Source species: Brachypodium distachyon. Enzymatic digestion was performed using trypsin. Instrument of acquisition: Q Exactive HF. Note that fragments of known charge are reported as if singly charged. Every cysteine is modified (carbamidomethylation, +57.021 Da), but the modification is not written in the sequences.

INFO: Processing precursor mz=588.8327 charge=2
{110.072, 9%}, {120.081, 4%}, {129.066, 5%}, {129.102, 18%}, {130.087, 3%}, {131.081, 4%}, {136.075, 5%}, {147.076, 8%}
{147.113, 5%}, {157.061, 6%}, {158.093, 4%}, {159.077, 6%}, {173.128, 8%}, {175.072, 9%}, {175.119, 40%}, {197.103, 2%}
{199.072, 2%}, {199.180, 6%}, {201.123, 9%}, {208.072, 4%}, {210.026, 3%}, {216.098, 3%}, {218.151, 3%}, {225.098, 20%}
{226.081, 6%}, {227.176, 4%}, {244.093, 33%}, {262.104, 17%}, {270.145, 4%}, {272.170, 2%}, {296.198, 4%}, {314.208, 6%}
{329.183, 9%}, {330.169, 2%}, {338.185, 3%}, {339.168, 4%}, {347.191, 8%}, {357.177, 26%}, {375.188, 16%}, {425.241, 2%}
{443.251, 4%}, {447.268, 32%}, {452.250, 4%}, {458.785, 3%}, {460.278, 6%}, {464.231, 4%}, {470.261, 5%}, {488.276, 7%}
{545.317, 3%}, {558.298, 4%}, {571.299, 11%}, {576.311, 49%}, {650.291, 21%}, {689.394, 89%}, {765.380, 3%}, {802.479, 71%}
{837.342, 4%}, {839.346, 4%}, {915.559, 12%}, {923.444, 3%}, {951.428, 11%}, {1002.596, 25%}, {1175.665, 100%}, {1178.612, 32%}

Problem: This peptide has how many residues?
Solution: The peptide has 11 residues.

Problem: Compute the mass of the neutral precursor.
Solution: 1175.651 Da, from (m/z − 1.00728) × 2.

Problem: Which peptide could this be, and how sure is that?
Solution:
1) SSSLLLEGSKR	very strong

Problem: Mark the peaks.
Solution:
a2	147.076
b2-18	157.061
y1-17	158.093
SL-28 internal	173.128
b2	175.072
y1	175.119
LL-28 internal	199.180
SL internal	201.123
LL internal	227.176
b3-18	244.093
b3	262.104
SLL-18 internal	296.198
SLL internal	314.208
a4	347.191
b4-18	357.177
b4	375.188
y4	447.268
a5	460.278
b5-18	470.261
b5	488.276
y10(2+)	545.317
y5-18	558.298
y5	576.311
y6	689.394
y7	802.479
y8	915.559
y9	1002.596

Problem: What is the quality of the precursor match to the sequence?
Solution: The mass error is -0.1 ppm, as the calculated m/z is 588.8328.

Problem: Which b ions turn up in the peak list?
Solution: b2, b3, b4 and b5.